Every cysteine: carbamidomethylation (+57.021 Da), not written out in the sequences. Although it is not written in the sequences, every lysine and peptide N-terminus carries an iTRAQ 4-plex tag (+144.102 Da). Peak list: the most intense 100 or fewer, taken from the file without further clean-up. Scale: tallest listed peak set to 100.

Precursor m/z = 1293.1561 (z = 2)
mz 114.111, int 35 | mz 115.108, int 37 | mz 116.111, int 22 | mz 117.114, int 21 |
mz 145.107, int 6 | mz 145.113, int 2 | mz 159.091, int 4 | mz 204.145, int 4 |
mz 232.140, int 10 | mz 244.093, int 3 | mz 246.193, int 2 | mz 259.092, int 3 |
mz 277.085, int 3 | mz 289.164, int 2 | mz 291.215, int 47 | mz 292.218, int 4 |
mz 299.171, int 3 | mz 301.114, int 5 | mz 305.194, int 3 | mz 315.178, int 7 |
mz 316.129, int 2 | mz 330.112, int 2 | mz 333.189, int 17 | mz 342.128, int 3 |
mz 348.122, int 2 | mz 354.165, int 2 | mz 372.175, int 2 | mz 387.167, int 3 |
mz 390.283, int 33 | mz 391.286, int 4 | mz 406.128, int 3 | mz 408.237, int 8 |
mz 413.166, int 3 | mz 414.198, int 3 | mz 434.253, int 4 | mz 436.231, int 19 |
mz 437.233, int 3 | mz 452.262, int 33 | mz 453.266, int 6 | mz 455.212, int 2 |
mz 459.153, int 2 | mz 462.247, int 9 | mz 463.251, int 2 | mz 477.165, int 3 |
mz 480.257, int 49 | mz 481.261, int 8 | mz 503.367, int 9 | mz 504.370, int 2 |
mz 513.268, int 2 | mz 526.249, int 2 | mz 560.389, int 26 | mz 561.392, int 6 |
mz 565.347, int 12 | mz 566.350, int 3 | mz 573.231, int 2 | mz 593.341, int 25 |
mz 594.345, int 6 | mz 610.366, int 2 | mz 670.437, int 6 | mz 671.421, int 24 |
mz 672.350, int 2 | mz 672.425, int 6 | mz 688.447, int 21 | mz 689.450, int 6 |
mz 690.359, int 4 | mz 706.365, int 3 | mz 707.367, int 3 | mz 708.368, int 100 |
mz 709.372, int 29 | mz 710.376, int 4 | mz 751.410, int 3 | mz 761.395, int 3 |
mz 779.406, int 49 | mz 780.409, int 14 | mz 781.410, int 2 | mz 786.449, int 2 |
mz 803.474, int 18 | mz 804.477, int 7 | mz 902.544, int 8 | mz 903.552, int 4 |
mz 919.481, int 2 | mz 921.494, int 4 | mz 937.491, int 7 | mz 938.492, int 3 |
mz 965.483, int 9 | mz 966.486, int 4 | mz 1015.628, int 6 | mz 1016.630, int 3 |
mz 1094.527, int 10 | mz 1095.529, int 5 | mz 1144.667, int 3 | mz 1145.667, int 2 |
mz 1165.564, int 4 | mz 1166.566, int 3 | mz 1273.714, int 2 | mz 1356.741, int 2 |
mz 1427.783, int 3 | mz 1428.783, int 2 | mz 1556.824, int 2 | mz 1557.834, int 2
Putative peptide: STFLDAWEAM[Oxidation]EELVDQGLVK (confident)
Molecular formula: C110[13C]6H181N25[15N]2O37S
Share of listed intensity explained: 91%
Bond coverage: 19 of 19
Protein: Aldo-keto reductase family 1 member B7 (Akr1b7, P21300)
Position in protein: 136-155
Protein's organism: Mus musculus
Neutral mass: 2584.298 Da
Interpreted peaks:
114.111	reporter ion
115.108	reporter ion
116.111	reporter ion
117.114	reporter ion
159.091	imm W
204.145	a1
232.140	b1
244.093	DQ internal
259.092	EE internal
277.085	M[Oxidation]E internal
291.215	y1
292.218	y1 isotope
299.171	QGL internal
301.114	DQG internal
305.194	a2
315.178	b2-H2O
316.129	WE internal
330.112	EAM[Oxidation]-H2O internal
333.189	b2
348.122	EAM[Oxidation] internal
354.165	EEL-H2O internal
372.175	EEL internal
387.167	AWE internal
390.283	y2
391.286	y2 isotope
406.128	M[Oxidation]EE internal
414.198	DQGL internal
452.262	a3
453.266	a3 isotope
462.247	b3-H2O
463.251	b3-H2O isotope
477.165	EAM[Oxidation]E internal
480.257	b3
481.261	b3 isotope
503.367	y3
504.370	y3 isotope
560.389	y4
561.392	y4 isotope
565.347	a4
566.350	a4 isotope
593.341	b4
594.345	b4 isotope
671.421	y5-NH3
672.425	y5-NH3 isotope
688.447	y5
689.450	y5 isotope
690.359	b5-H2O
708.368	b5
709.372	b5 isotope
710.376	b5 2nd isotope
751.410	a6
761.395	b6-H2O
779.406	b6
780.409	b6 isotope
781.410	b6 2nd isotope
786.449	y6-NH3
803.474	y6
804.477	y6 isotope
902.544	y7
903.552	y7 isotope
937.491	a7
938.492	a7 isotope
965.483	b7
966.486	b7 isotope
1015.628	y8
1016.630	y8 isotope
1094.527	b8
1095.529	b8 isotope
1144.667	y9
1145.667	y9 isotope
1165.564	b9
1166.566	b9 isotope
1273.714	y10
1356.741	y11-CH4SO
1427.783	y12-CH4SO
1428.783	y12-CH4SO isotope
1556.824	y13-CH4SO
1557.834	y13-CH4SO isotope

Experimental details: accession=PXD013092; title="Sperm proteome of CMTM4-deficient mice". This one is from Mus musculus. Conditions of this sample: material: sperm; itraq mix: Cmtm4 knockout and wild type. Digestion protease: trypsin. Instrument for these spectra: Q Exactive.